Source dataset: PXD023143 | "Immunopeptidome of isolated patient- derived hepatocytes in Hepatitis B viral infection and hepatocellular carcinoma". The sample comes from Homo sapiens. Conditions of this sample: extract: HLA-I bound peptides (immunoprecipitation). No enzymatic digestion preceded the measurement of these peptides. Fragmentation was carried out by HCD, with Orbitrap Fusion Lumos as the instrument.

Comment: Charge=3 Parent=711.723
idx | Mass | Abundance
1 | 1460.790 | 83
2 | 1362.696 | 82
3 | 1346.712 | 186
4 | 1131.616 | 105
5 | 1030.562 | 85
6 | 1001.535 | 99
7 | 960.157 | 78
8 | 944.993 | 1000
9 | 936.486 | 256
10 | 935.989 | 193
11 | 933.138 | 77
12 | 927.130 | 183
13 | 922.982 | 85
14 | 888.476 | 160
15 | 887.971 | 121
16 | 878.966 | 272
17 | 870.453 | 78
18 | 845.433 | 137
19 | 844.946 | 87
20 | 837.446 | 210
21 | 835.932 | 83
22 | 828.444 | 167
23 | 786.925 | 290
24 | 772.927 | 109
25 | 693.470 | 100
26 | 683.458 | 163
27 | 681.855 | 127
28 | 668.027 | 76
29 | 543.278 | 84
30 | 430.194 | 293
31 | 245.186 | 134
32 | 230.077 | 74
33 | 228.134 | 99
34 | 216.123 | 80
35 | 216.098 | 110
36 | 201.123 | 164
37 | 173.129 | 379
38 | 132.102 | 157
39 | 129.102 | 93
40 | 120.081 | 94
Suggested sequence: SLNDITAKERFSPLTTNLI 0.99
Molecular formula: C94H157N25O31 | Theoretical neutral mass: 2132.1477 Da | Bonds covered: 9 of 18 | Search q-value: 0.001 | Species: Homo sapiens | Residues the ladder does not order: S1-L2, N3-D4, T6-S12, P13-L14
Interpreted peaks: 132.102 = y1, 245.186 = y2, 201.123 = b2, 430.194 = b4, 543.278 = b5, 1362.696 = b12, 681.855 = b12++, 786.925 = b14++, 837.446 = b15++, 887.971 = b16++, 944.993 = b17++, 1001.535 = b18++, 828.444 = b15-H2O++, 878.966 = b16-H2O++, 935.989 = b17-H2O++, 936.486 = b17-NH3++, 173.129 = a2, 216.098 = internal TN, 228.134 = internal LN, 230.077 = internal ND, 120.081 = immonium F, 888.476 = b16++ isotope